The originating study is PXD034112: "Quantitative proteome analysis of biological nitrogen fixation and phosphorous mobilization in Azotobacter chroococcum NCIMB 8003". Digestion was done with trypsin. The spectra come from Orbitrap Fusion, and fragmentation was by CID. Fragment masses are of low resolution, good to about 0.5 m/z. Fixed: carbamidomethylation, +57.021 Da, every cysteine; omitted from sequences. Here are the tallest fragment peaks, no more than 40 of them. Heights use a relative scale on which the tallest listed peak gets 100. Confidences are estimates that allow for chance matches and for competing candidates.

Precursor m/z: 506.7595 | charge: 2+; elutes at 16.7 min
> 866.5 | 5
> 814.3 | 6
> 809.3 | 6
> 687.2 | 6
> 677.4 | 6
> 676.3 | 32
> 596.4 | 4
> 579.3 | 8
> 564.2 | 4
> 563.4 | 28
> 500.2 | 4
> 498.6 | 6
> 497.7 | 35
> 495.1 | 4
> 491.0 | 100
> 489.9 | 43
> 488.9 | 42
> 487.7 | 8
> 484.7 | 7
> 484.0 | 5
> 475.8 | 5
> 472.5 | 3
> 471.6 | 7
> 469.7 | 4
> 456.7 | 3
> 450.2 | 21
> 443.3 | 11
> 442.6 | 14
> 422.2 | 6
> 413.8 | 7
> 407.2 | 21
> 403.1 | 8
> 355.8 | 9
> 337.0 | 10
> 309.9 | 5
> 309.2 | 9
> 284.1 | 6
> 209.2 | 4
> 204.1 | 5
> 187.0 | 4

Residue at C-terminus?
Lysine (K).

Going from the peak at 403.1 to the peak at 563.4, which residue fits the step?
They sit 160.3 apart, and that matches cysteine (C) with carbamidomethylation (residue mass 160.0).

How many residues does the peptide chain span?
10 residues.

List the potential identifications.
{"GAAHICQAGK": "confident"}

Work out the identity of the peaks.
p-H2O++ at 497.7, y6+ at 676.3, y5+ at 563.4, y7++ at 407.2, b5+ at 450.2, y8++ at 442.6, b4+ at 337.0, a4+ at 309.2, y4+ at 403.1, a5+ at 422.2, y6+ isotope at 677.4, b8+ at 809.3, y2+ at 204.1, y5+ isotope at 564.2, y2-NH3+ at 187.0

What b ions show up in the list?
b4, b5 and b8.

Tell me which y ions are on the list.
y2, y4, y5, y6, y7 and y8.

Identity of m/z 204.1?
The ion at m/z 204.1 is y2+, corresponding to the last 2 residues (GK), charge 1+.